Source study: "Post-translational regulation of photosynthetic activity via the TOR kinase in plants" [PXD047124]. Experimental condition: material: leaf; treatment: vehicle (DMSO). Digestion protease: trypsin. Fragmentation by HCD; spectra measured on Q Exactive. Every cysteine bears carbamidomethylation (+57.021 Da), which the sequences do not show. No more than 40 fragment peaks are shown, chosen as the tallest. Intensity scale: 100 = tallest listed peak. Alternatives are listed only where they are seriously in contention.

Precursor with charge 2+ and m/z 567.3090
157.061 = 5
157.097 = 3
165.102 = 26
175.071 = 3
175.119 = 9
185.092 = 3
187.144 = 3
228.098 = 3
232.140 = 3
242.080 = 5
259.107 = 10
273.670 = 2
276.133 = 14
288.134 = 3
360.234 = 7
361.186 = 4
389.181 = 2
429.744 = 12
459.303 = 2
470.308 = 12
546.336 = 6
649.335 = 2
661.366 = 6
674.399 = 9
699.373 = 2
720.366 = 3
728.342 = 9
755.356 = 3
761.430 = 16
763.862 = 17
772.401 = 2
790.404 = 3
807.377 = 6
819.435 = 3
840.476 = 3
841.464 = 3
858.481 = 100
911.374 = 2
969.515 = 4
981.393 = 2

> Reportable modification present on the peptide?
No modification to report.

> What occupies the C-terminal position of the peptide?
R = arginine.

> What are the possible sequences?
FQPSGFPVVR
Probability correct: 99%
Could also be: none found

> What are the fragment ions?
| m/z | ion |
|---|---|
| 858.481 | y8 |
| 761.430 | y7 |
| 276.133 | b2 |
| 470.308 | y4 |
| 429.744 | y8++ |
| 259.107 | b2-NH3 |
| 674.399 | y6 |
| 175.119 | y1 |
| 969.515 | y9-NH3 |
| 157.097 | int PS-CO |
| 185.092 | int PS |
| 840.476 | y8-H2O |
| 389.181 | int PSGF |

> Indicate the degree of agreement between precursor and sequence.
We calculate m/z 567.3087, so the error is +0.5 ppm.

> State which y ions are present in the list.
y1, y4, y6, y7 and y8.